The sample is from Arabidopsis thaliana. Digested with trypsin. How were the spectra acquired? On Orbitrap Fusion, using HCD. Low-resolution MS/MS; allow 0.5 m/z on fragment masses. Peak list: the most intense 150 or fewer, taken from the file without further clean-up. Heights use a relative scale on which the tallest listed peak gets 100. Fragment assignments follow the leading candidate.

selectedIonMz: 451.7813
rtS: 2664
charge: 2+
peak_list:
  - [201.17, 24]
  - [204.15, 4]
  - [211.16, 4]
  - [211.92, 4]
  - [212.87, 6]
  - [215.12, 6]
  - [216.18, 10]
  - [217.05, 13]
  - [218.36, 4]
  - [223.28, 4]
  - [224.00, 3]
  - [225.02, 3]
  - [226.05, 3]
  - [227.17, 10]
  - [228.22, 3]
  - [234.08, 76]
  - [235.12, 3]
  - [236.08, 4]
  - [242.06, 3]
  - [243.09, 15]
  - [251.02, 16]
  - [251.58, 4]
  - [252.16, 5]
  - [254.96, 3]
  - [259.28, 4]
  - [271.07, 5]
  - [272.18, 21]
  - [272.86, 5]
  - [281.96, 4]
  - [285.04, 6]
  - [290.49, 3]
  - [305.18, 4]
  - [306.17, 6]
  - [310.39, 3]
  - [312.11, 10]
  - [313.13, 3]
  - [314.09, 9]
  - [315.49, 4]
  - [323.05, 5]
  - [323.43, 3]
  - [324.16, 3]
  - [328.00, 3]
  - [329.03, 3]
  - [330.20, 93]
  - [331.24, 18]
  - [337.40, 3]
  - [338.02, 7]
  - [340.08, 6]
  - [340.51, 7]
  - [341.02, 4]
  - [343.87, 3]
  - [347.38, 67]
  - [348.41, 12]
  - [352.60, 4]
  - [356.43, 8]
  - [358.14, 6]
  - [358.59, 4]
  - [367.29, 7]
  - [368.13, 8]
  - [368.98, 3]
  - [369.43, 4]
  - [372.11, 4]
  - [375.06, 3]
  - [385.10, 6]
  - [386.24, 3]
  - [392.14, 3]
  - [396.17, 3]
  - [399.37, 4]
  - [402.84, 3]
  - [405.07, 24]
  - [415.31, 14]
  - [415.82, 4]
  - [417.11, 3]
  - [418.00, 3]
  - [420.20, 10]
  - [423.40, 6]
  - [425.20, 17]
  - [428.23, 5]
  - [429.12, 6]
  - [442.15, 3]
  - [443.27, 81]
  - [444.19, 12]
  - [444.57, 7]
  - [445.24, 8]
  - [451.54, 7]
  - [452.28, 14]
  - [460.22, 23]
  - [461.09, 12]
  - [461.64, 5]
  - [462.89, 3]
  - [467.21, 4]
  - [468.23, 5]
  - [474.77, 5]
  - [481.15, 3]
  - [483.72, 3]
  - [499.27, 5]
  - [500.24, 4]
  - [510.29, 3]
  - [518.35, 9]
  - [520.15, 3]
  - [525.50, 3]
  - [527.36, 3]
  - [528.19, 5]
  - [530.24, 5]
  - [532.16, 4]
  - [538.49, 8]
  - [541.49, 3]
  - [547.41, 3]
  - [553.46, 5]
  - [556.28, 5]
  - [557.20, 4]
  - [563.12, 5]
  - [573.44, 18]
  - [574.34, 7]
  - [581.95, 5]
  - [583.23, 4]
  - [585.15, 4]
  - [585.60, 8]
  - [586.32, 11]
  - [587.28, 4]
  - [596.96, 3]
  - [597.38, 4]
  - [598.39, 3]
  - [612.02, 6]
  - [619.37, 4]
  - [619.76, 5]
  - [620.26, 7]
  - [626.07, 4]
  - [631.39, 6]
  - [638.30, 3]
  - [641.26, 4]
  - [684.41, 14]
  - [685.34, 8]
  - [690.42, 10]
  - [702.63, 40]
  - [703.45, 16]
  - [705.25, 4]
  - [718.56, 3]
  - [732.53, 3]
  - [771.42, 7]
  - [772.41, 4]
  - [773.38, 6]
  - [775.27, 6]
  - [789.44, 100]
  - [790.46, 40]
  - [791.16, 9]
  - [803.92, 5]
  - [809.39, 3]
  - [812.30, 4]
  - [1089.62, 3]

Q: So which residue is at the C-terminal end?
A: Lysine, written K.

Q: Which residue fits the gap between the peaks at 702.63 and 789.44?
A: Spacing 86.81 -> serine (S), residue mass 87.03.

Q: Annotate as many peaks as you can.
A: 234.08 y2 +SK, 347.38 y3 +I, 460.22 y4 +I, 573.44 y5 +L, 702.63 y6 +E, 789.44 y7 +S, 201.17 b2 +IS, 330.20 b3 +E, 216.18 y2-H2O, 217.05 y2-NH3, 684.41 y6-H2O, 312.11 b3-H2O, 425.20 b4-H2O, 415.31 a4, 574.34 y5 iso1, 703.45 y6 iso1, 790.46 y7 iso1

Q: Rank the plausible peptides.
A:
1. ISELIISK - 0.99